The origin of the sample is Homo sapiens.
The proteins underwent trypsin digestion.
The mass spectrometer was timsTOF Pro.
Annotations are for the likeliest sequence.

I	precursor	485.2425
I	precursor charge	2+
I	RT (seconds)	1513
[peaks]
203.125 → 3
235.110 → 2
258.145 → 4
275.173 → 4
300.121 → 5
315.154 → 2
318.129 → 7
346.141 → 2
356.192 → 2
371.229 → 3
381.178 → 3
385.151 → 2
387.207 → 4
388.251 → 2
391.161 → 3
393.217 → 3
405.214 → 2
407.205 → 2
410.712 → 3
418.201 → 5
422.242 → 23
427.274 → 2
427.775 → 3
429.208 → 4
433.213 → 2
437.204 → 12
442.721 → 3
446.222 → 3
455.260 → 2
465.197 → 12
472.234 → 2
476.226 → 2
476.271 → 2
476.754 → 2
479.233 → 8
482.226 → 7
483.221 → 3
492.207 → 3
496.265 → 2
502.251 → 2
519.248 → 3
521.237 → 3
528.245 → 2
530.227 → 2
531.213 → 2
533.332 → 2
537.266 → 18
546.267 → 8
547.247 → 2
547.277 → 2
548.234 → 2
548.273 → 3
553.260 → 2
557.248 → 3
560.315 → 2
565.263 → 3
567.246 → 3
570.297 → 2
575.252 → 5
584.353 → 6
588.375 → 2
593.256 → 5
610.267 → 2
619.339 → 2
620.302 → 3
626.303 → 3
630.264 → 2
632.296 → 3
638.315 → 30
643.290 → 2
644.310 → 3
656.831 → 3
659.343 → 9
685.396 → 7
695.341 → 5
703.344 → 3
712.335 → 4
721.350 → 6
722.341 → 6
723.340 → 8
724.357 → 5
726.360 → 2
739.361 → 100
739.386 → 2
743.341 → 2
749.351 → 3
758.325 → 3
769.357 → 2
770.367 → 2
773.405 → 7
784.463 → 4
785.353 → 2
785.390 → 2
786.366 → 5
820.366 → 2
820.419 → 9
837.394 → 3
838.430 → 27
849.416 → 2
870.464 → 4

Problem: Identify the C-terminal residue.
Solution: Residue: lysine (K).

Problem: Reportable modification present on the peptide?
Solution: No, none.

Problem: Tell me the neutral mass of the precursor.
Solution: It is 968.470 Da, since (m/z − 1.00728) × 2 gives that value.

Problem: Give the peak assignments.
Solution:
739.36 y6
638.32 y5
838.43 y7
422.24 y3
537.27 y4
465.20 int TTDF
820.42 y7-18
318.13 int TTD
722.34 y6-17
721.35 y6-18
300.12 int TTD-18
275.17 y2
258.15 y2-17
492.21 int TDFQ
620.30 y5-18
391.16 int DFQ
519.25 y4-18
410.71 y7-18^2+
203.13 a2
405.21 y3-17
548.23 b5
530.23 b5-18
476.23 precursor-18^2+
433.21 b4

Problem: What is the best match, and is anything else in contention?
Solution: MVTTDFQK
Estimated confidence: very high
Other candidates: none found

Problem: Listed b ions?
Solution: b4 and b5.